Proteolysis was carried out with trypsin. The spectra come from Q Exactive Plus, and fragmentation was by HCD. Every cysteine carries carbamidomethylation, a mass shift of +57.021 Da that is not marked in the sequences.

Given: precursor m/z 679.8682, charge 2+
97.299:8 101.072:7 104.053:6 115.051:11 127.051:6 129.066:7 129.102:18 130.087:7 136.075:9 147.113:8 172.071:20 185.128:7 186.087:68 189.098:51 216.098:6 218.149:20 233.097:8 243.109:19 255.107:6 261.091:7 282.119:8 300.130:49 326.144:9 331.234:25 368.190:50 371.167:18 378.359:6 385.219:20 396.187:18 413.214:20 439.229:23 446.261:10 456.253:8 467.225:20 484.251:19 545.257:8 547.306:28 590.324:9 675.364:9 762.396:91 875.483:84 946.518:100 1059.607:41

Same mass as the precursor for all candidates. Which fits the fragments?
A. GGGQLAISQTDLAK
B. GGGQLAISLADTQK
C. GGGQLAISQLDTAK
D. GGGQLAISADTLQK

Choice A (GGGQLAISQTDLAK). b and y ions matched: 15 for A, 11 for B, 13 for C and 11 for D.

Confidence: 99%
Fragment annotation:
101.072	immonium Q
115.051	b2
129.102	y1-18
130.087	y1-17
147.113	y1
172.071	b3
185.128	int. LA
186.087	int. GQ
216.098	int. SQ
218.149	y2
243.109	int. GGQ
282.119	b4-18
300.130	b4
331.234	y3
385.219	a5
396.187	b5-17
413.214	b5
446.261	y4
456.253	a6
467.225	b6-17
484.251	b6
547.306	y5
675.364	y6
762.396	y7
875.483	y8
946.518	y9
1059.607	y10